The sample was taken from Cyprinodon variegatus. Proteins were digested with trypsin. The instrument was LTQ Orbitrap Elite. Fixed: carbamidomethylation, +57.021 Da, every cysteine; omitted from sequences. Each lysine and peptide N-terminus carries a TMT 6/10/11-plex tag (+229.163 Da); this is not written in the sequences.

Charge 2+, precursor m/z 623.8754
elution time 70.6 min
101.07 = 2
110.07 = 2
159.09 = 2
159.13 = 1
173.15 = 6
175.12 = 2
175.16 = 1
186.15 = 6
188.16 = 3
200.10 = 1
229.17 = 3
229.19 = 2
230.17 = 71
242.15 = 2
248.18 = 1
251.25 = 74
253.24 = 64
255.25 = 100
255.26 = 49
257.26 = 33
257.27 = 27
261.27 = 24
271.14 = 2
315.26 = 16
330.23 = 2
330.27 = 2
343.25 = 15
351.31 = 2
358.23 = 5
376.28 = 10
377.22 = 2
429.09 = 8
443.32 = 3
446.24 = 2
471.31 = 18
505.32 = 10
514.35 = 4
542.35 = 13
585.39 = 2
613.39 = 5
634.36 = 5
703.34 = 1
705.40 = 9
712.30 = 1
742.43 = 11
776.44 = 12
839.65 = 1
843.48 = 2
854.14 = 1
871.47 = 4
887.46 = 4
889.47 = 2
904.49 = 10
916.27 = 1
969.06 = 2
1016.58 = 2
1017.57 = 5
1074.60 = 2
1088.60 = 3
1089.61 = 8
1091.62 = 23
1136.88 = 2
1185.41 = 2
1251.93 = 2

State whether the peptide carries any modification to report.
No modification to report.

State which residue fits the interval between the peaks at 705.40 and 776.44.
The residue mass of alanine (A) is 71.04, which matches the gap of 71.04.

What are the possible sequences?
LQAAEEK (99%)

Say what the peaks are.
imm(Q) 101.07
whole tag 230.17
internal-QAA 271.14
a1 315.26
b1 343.25
y1 376.28
a2 443.32
b2 471.31
y2 505.32
a3 514.35
b3 542.35
a4 585.39
b4 613.39
y3 634.36
y4 705.40
b5 742.43
y5 776.44
a6 843.48
b6 871.47
y6-NH3 887.46
y6 904.49

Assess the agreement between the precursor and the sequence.
The calculated m/z comes out at 623.8740, for an error of +2.2 ppm.

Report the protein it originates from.
Carnitine O-acetyltransferase (A0A3Q2CZ23), residues 534 to 540 (not unique: other genes encoding it, 1).

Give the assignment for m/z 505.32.
Ion y2 is the peak at m/z 505.32: the last 2 residues (EK), charge 1+.